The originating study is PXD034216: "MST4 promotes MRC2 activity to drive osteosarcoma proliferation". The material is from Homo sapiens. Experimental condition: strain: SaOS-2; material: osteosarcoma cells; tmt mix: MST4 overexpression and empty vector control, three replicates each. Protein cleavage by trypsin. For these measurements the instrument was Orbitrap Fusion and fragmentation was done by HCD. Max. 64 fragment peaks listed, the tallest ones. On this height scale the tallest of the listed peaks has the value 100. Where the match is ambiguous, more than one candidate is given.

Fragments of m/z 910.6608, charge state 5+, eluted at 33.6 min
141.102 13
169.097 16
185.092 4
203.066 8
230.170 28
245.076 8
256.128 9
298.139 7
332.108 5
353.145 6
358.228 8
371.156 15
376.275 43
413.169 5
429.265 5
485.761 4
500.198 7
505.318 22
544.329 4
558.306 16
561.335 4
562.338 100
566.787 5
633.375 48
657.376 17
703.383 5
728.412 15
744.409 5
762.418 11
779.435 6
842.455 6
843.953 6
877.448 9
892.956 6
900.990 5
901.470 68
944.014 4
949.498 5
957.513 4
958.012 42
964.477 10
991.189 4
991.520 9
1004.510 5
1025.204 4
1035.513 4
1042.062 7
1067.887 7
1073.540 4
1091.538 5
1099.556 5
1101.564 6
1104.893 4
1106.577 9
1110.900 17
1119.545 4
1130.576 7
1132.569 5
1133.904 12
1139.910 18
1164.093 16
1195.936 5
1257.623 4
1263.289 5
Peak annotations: y3 at 562.338, b12 2+ at 901.470, y4 at 633.375, y1 at 376.275, b13 2+ at 958.012, cleaved tag at 230.170, y2 at 505.318, b25 3+ at 1139.910, b24 3+ at 1110.900, b4 at 657.376, internal PA at 169.097, b3 at 558.306, b17 2+ at 1164.093, b5 at 728.412, internal PASD at 371.156, internal PA-CO at 141.102, y5 at 762.418, y7 at 964.477, b16 2+ at 1106.577, b21 3+ 13C at 991.520, internal SPA at 256.128, y6 at 877.448, internal SD at 203.066, b1 at 358.228, internal ED at 245.076, b15 2+ at 1042.062, b23 3+ at 1067.887, internal PASDE at 500.198, internal PAE at 298.139, b6 at 842.455, b11 2+ at 843.953, b12-NH3 2+ at 892.956, b10 2+ at 779.435, internal SDE at 332.108, y9 at 1132.569, y5-H2O at 744.409, y9 2+ at 566.787, internal TK(+229.16)ED at 703.383, b29 3+ at 1263.289, b8 at 1099.556, b2 at 429.265, b27 3+ at 1195.936, b13-NH3 2+ at 949.498, internal PAEN(+0.98) at 413.169, b21 3+ at 991.189, y3-H2O at 544.329, y8 at 1035.513, internal SP at 185.092
Ranked matches:
  (+229.16)-QAEVANQETK(+229.16)EDLPAEN(+0.98)GETK(+229.16)TEESPASDEAGEK(+229.16)	0.90
Modified residues: a TMT 6/10/11-plex tag on the N-terminus, a TMT 6/10/11-plex tag on K10, deamidation on N17, a TMT 6/10/11-plex tag on K21 and a TMT 6/10/11-plex tag on K34
Formula: C179[13C]16H314N44[15N]4O75
Monoisotopic mass: 4548.2650 Da
Error: +0.6 ppm
Cleavages seen: 26 of 33
Protein: Non-histone chromosomal protein HMG-14 (HMGN1, P05114)
Species: Homo sapiens
Neutral mass: 4548.268 Da
Order taken from the database: Q7-E8, T9-K10, P14-A15, G18-K21, T22-E23